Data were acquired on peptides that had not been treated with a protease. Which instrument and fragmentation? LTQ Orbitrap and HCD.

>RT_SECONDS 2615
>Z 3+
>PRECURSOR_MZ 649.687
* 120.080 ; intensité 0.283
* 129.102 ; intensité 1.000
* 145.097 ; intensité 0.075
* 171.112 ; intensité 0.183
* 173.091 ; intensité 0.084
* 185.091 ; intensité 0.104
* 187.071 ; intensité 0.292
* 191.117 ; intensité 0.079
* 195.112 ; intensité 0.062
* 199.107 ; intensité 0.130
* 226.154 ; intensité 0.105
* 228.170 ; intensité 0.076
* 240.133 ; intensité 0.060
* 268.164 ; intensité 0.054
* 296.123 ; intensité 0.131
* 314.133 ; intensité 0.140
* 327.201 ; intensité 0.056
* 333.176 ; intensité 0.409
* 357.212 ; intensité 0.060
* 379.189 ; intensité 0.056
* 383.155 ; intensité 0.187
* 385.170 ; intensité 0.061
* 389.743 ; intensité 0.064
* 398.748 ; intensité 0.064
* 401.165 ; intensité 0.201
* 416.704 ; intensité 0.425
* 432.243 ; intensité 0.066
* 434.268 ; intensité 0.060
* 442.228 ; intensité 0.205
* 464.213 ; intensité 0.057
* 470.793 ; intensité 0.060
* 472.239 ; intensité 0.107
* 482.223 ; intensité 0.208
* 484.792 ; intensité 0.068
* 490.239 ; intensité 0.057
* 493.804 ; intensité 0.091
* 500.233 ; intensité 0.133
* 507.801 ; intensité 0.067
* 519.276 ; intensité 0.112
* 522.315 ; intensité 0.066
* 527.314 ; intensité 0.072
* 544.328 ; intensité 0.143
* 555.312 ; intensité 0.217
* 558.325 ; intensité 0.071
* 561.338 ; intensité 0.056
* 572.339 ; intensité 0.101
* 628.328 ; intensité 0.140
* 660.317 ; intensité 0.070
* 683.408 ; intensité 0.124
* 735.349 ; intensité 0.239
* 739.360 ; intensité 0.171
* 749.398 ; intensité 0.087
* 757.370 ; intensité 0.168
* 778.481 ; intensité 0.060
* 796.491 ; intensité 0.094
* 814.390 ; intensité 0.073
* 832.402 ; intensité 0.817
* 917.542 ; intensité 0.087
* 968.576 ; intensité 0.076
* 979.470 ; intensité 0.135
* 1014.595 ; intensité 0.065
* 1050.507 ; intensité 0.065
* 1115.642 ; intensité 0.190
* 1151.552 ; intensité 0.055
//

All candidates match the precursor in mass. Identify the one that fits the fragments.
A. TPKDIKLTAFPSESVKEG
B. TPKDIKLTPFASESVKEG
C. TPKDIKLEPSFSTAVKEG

The answer is A, TPKDIKLTAFPSESVKEG. Number of matched b and y ions: 21 for A, 13 for B and 10 for C.

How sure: 99%
Fragment ions:
* 832.402 = y(8)
* 416.704 = y(8)^2+
* 333.176 = y(3)
* 187.071 = y(2)-H2O
* 120.080 = imm. F
* 735.349 = y(7)
* 555.312 = b(5)
* 442.228 = b(4)
* 401.165 = int PSES
* 1115.642 = b(10)
* 171.112 = a(2)
* 314.133 = int PSE
* 628.328 = int PSESVK
* 979.470 = y(9)
* 500.233 = int PSESV
* 296.123 = int PSE-H2O
* 199.107 = b(2)
* 683.408 = b(6)
* 519.276 = y(5)
* 226.154 = int PK
* 185.091 = int PS
* 796.491 = b(7)
* 749.398 = b(14)-H2O^2+
* 173.091 = int TA
* 968.576 = b(9)
* 228.170 = int VK
* 145.097 = int TA-CO
* 814.390 = y(8)-H2O
* 527.314 = a(5)
* 558.325 = b(10)^2+
* 484.792 = b(9)^2+
* 432.243 = y(4)
* 1050.507 = y(10)
* 398.748 = b(7)^2+
* 389.743 = b(7)-H2O^2+
* 357.212 = int KDI
* 778.481 = b(7)-H2O
* 490.239 = y(9)^2+
* 327.201 = b(3)
* 1151.552 = y(11)